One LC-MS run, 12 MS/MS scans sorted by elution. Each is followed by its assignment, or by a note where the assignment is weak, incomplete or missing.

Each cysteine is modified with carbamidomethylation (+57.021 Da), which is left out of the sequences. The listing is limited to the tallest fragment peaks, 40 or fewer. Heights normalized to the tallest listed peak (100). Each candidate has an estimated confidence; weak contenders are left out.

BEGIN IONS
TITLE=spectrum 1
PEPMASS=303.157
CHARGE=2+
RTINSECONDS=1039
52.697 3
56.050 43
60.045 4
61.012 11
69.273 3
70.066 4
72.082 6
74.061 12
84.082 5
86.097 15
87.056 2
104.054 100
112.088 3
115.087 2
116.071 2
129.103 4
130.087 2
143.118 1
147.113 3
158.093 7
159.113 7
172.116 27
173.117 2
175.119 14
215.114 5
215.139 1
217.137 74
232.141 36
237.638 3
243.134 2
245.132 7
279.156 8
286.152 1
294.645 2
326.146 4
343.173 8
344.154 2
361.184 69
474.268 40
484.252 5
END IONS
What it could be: unknown

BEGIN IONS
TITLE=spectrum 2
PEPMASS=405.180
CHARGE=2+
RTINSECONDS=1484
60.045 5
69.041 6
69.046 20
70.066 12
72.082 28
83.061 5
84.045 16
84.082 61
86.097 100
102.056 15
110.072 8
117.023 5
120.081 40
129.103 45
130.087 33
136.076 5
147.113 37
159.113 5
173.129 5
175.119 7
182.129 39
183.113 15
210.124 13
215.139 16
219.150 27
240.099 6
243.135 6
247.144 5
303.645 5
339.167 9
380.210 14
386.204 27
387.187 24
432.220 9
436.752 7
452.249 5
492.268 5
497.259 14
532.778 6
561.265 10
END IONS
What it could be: not identified

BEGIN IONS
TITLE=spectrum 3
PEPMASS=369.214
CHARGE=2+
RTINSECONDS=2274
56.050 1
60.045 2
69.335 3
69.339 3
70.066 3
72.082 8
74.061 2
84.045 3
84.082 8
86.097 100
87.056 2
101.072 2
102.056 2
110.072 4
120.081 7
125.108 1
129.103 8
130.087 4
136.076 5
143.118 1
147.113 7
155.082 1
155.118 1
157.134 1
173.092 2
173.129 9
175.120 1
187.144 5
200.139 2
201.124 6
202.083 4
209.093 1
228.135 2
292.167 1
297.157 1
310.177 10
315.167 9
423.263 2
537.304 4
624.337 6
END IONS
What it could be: no reliable match

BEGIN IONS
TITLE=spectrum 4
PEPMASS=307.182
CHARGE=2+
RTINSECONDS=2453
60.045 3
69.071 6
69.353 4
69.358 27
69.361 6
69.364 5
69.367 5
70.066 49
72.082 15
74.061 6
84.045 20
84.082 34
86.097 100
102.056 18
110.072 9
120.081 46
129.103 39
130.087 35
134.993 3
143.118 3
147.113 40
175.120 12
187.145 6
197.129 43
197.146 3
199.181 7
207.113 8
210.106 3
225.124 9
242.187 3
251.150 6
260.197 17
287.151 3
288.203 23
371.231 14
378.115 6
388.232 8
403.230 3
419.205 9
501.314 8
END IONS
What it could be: no peptide assigned

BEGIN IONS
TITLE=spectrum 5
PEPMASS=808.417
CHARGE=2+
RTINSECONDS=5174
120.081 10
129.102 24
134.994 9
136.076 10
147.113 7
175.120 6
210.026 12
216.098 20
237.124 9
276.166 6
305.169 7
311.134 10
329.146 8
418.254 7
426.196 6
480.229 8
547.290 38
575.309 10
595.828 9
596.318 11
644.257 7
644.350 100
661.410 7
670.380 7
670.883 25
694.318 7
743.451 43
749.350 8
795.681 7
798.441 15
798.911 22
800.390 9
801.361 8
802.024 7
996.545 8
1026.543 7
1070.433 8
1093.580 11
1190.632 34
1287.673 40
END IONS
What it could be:
1) [Acetyl]-ASQPPPPPKPWESR (moderate)
Explained peaks: 175.120 y1, 996.545 y8, 1093.580 y9, 547.290 y9++, 1190.632 y10, 595.828 y10++, 1287.673 y11, 644.350 y11++, 329.146 b3, 426.196 b4, 311.134 b3-H2O, 216.098 SQ internal

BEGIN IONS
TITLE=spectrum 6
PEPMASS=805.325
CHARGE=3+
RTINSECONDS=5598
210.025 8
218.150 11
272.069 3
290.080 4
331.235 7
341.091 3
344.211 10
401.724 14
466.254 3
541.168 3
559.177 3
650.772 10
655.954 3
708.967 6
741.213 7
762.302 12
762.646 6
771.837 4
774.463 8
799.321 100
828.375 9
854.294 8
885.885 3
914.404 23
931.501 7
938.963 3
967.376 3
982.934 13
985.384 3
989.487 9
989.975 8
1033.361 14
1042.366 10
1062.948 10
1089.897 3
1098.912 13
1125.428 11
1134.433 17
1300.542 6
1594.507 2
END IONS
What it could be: no peptide assigned

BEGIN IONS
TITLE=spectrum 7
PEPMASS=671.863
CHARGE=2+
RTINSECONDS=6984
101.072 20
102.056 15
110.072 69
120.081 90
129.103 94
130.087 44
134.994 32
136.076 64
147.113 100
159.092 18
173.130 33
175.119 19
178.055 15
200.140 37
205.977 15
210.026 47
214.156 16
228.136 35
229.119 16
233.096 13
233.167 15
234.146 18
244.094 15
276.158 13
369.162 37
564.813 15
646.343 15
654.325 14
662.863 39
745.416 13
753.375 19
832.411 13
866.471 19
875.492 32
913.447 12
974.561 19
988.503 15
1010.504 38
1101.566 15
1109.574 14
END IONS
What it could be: unassigned

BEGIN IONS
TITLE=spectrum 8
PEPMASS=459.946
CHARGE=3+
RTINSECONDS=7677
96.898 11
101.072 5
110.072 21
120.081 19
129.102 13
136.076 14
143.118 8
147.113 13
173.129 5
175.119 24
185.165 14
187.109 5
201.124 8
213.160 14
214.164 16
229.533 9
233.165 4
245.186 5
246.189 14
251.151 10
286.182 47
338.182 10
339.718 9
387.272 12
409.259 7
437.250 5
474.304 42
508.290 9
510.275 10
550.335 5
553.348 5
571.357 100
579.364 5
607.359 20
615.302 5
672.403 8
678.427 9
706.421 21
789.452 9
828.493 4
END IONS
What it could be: no reliable match

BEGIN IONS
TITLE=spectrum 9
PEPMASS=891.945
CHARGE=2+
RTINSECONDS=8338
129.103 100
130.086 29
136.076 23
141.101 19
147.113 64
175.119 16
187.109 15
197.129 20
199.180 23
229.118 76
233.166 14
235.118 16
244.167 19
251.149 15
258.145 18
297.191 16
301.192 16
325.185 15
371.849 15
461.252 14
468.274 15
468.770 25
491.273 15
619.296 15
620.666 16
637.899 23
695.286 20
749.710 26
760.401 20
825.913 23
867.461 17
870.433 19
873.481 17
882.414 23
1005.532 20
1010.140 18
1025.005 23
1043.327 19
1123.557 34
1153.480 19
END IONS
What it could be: no confident match

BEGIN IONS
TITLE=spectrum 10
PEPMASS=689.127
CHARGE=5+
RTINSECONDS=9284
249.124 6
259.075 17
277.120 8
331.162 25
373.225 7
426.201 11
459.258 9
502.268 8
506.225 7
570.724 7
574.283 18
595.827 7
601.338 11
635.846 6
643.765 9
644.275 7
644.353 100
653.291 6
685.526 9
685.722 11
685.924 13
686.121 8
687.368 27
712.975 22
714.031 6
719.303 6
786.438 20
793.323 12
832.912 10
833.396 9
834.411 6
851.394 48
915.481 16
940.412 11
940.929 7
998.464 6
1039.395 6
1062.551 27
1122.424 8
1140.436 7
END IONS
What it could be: not identified

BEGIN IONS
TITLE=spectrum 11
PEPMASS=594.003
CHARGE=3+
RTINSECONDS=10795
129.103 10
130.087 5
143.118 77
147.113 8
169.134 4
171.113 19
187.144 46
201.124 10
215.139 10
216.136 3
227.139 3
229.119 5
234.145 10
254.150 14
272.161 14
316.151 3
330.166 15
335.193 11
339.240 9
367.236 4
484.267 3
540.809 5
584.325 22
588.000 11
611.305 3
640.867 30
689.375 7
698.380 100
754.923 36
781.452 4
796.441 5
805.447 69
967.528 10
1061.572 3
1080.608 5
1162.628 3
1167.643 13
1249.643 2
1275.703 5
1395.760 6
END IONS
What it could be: no confident match

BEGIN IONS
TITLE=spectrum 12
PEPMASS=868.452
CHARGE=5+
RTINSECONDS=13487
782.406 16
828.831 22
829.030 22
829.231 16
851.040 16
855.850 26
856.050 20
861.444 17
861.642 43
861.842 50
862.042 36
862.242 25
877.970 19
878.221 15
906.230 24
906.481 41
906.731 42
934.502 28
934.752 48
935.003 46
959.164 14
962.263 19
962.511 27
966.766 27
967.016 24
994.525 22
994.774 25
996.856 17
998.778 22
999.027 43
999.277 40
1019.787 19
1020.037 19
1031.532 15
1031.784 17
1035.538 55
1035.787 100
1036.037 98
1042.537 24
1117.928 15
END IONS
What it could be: no peptide assigned

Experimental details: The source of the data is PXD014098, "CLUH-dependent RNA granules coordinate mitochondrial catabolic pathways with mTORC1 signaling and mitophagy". The sample was prepared from Mus musculus. enzyme=trypsin. MS2 spectra: HCD, acquired on Q Exactive.